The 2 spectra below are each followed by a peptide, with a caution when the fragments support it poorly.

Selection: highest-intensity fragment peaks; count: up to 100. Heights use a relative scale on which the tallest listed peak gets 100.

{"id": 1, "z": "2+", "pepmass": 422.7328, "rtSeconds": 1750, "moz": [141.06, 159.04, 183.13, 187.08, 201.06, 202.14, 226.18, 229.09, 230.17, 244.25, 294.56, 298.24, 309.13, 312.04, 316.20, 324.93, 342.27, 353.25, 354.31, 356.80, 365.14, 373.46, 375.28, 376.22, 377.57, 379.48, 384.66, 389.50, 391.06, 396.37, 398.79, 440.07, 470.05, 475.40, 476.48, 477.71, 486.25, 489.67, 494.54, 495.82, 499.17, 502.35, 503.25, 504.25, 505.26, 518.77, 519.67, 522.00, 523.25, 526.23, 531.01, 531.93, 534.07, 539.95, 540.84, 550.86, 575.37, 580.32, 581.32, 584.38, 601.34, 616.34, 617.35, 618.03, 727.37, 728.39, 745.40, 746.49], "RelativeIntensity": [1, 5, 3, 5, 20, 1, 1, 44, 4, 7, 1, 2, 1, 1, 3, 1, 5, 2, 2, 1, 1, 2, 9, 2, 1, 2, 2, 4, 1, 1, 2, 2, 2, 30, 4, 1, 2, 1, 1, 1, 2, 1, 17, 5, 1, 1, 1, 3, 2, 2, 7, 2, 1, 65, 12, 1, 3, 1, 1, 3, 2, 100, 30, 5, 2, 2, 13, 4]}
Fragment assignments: 201.06 -> a2, 229.09 -> b2, 244.25 -> y2, 342.27 -> b3, 375.28 -> y3, 376.22 -> y3 iso1, 486.25 -> y4-NH3, 503.25 -> y4, 504.25 -> y4 iso1, 584.38 -> b5-NH3, 601.34 -> b5, 616.34 -> y5, 617.35 -> y5 iso1, 727.37 -> y6-H2O, 745.40 -> y6, 746.49 -> y6 iso1
Best match: VEIQMPK
ID confidence: high
PTMs: none | Protein's organism: Homo sapiens | Order taken from the database: P6-K7

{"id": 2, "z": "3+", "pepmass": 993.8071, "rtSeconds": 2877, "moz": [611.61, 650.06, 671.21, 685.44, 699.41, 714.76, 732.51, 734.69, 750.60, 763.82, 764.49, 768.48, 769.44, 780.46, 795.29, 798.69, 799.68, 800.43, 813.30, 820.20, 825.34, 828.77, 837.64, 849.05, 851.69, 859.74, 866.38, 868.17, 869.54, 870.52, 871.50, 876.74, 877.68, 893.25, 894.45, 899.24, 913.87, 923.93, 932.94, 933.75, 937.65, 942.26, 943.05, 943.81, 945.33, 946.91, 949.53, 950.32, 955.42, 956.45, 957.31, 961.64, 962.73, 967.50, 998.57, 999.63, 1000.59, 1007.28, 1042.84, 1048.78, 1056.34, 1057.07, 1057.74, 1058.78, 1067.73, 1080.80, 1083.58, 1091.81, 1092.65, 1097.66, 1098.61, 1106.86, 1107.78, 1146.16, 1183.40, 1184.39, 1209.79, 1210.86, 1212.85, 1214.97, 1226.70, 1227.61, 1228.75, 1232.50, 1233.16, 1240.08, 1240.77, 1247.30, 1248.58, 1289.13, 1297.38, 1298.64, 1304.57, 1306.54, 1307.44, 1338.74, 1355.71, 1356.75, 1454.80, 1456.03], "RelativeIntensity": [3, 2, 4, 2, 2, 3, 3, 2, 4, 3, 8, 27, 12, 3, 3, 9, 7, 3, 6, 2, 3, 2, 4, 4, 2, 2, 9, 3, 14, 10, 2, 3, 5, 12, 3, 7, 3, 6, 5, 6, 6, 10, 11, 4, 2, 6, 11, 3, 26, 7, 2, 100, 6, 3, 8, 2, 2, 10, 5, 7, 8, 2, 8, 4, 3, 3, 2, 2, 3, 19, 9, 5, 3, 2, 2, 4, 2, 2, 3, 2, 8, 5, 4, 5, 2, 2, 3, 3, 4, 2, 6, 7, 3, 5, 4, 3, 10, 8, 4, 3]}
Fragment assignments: 650.06 -> b13-H3PO4 2+, 685.44 -> b8, 768.48 -> y7, 769.44 -> y7 iso1, 780.46 -> b9-H2O, 866.38 -> y15 2+ or y24-H3PO4 3+, 869.54 -> y8, 870.52 -> y8 iso1, 893.25 -> b17-H3PO4 2+, 942.26 -> b17 2+, 949.53 -> y16 2+, 961.64 -> precursor-H3PO4 3+, 998.57 -> y9, 999.63 -> y9 iso1, 1007.28 -> b19-H3PO4 2+, 1057.74 -> b20-H3PO4 2+, 1097.66 -> y10, 1098.61 -> y10 iso1, 1226.70 -> y11, 1227.61 -> y11 iso1, 1355.71 -> y12, 1356.75 -> y12 iso1, 1454.80 -> y13
Best match: LGDSSGPALKRS[+79.9663]FEVEEVETPNSTPPR
ID confidence: medium
Runners-up: LGDSS[+79.9663]GPALKRSFEVEEVETPNSTPPR - very low; LGDS[+79.9663]SGPALKRSFEVEEVETPNSTPPR - very low
These differ only in where the modification sits.
Protein's organism: Homo sapiens

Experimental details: The sample analysed here came from Homo sapiens. Sample details: material: cancer cells. Cleaved with trypsin. Precursors were fragmented using CID; instrument: LTQ Orbitrap Velos. The fragment scans are low resolution (about ±0.5 m/z).